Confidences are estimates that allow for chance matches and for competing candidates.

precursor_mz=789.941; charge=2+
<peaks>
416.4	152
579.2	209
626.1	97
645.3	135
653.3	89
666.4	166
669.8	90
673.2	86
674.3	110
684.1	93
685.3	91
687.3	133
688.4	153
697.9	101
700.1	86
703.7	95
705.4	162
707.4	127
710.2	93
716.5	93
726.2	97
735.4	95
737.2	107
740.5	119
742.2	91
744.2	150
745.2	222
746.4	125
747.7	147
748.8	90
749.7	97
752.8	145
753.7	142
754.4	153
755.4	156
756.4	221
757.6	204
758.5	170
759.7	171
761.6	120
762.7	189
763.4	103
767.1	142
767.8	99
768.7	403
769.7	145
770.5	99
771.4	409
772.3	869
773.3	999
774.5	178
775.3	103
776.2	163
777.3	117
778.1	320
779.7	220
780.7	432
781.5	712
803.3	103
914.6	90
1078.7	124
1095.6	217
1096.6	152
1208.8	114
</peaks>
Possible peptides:
  ISGLIYEETR(cit)GVLK (prob. 0.35)
  none of these (prob. 0.65)
Measured neutral mass: 1577.867 Da
Marked peaks:
<peaks>
416.4	152 y4
579.2	209 n/a
626.1	97 n/a
645.3	135 n/a
653.3	89 n/a
666.4	166 n/a
669.8	90 n/a
673.2	86 n/a
674.3	110 y6
684.1	93 n/a
685.3	91 n/a
687.3	133 n/a
688.4	153 n/a
697.9	101 n/a
700.1	86 n/a
703.7	95 n/a
705.4	162 n/a
707.4	127 n/a
710.2	93 n/a
716.5	93 n/a
726.2	97 n/a
735.4	95 n/a
737.2	107 n/a
740.5	119 n/a
742.2	91 n/a
744.2	150 n/a
745.2	222 n/a
746.4	125 n/a
747.7	147 n/a
748.8	90 n/a
749.7	97 n/a
752.8	145 n/a
753.7	142 n/a
754.4	153 n/a
755.4	156 n/a
756.4	221 n/a
757.6	204 n/a
758.5	170 n/a
759.7	171 n/a
761.6	120 n/a
762.7	189 n/a
763.4	103 n/a
767.1	142 n/a
767.8	99 n/a
768.7	403 n/a
769.7	145 n/a
770.5	99 n/a
771.4	409 n/a
772.3	869 n/a
773.3	999 n/a
774.5	178 n/a
775.3	103 n/a
776.2	163 n/a
777.3	117 n/a
778.1	320 n/a
779.7	220 n/a
780.7	432 prec-H2O 2+
781.5	712 n/a
803.3	103 y7
914.6	90 n/a
1078.7	124 n/a
1095.6	217 y9
1096.6	152 y9 isotope
1208.8	114 y10
</peaks>

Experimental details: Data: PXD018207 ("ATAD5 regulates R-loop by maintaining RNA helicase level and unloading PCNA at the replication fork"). The biological material was derived from Homo sapiens. The study asks how ATAD5, a PCNA unloader, limits R-loops at transcription-replication conflicts. Strep-tagged ATAD5 was pulled down from nuclear extracts of transfected HEK293T cells and compared with mock pull-downs to identify interacting proteins such as RNA helicases. Sample details: strain: HEK293T; material: nuclear extract; extract: Strep-Tactin pull-down. The protease here was trypsin. Acquisition details: instrument Orbitrap Fusion Lumos, fragmentation CID. The fragment scans are low resolution (about ±0.5 m/z).